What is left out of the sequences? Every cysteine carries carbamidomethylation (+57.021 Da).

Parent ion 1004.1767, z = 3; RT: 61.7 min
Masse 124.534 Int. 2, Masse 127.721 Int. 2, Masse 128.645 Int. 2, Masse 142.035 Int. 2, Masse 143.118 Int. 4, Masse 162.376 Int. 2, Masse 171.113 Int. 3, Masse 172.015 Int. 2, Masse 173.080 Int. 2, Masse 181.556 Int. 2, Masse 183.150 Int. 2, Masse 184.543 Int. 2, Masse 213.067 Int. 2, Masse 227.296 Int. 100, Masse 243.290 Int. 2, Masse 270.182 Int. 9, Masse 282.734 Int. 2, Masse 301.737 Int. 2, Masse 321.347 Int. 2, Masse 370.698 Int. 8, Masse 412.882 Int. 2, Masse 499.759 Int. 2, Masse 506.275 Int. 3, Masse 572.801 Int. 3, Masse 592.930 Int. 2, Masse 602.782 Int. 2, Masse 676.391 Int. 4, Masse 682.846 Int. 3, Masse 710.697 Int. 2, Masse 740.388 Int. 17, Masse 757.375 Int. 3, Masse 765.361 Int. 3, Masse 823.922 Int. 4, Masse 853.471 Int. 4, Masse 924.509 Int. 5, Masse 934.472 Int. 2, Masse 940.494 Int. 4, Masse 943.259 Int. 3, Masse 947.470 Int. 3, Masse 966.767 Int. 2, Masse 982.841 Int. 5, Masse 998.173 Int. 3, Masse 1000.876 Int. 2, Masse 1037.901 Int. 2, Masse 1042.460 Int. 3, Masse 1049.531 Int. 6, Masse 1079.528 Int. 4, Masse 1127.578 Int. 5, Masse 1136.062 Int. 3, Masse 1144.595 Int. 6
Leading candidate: GIVLDSGDGVTHNVPIYEGYALPHAIM[+15.9949]R
Match probability: 90%
Competing matches: none
Modified residues: oxidation on M27 | Theoretical neutral mass: 3009.5018 Da | Mass error: +2.1 ppm | Order not shown by the fragments: G1-I2, L4-D8, G9-V10, T11-V14, P15-E18, G19-Y20, P23-H24, A25-R28
Ions assigned: y6 at 740.388, b3 at 270.182, y6 2+ at 370.698, y10 at 1144.595, y18 2+ at 1049.531, parent-CH4SO 3+ at 982.841, y8 at 924.509, y20 2+ at 1127.578, a2 at 143.118, y7 at 853.471, y14 2+ at 823.922, y6-CH4SO at 676.391, b21 2+ at 1079.528, b8 at 757.375, b14 2+ at 682.846, b2 at 171.113, y26 3+ at 947.470, parent-H2O 3+ at 998.173, b22 2+ at 1136.062, y10 2+ at 572.801, y4 at 506.275

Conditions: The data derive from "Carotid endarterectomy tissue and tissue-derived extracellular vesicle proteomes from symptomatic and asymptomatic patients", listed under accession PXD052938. Sample species: Homo sapiens. The proteins had been digested by trypsin. Fragmentation was carried out by HCD, with Orbitrap Exploris 480 as the instrument.